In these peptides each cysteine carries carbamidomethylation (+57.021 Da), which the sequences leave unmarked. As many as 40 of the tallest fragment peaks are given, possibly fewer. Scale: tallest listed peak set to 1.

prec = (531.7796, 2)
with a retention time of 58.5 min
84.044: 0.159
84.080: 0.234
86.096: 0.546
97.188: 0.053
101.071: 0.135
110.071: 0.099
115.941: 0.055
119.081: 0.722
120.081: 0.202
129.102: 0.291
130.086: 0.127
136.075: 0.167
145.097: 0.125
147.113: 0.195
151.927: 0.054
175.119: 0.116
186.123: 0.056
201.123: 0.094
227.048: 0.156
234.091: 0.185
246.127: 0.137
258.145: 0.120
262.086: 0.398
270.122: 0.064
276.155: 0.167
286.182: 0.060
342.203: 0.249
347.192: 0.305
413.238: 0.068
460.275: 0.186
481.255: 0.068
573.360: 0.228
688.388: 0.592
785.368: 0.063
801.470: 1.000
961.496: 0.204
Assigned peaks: y1 at 147.113 | y2 at 276.155 | y3 at 347.192 | y4 at 460.275 | y5 at 573.360 | y6 at 688.388 | y7 at 801.470 | y8 at 961.496 | y8++ at 481.255 | b2 at 262.086 | y1-H2O at 129.102 | y1-NH3 at 130.086 | y2-H2O at 258.145 | a2 at 234.091 | LDL internal at 342.203 | DLLA internal at 413.238 | E-H2O immonium at 84.044 | K-NH3 immonium at 84.080 | L/I immonium at 86.096
Sequence: TCLDLLAEK
Reliability: 99%
Other contenders: nothing close
Mods: only the fixed ones; Mass error: +1.8 ppm; Backbone bonds with an ion: 8 of 8; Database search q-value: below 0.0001; Measured neutral mass: 1061.545 Da; Stretches of unproven order: none

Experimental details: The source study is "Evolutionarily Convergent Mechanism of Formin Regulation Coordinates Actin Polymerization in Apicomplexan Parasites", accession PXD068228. The biological material was derived from Toxoplasma gondii ME49. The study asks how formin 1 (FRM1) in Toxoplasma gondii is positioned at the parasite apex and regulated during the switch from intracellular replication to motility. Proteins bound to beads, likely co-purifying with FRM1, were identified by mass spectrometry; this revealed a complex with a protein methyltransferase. Recorded for this sample: strain: ME49; extract: in-gel tryptic digest. enzyme=trypsin. Spectra were acquired on Orbitrap Eclipse.